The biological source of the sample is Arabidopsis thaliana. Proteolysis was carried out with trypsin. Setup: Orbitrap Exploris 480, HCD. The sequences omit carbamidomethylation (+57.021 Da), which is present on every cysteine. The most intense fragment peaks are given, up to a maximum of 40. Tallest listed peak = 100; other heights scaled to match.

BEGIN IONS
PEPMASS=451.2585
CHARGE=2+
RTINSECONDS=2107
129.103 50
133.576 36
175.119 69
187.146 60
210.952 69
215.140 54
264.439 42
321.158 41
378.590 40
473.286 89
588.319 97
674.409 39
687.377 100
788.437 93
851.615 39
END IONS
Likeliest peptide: ITVDLQGR 80% or anything else 20%
Neutral mass: 900.502 Da
Matched peaks:
175.12: y1
187.15: a2
215.14: b2
473.29: y4
588.32: y5
687.38: y6
788.44: y7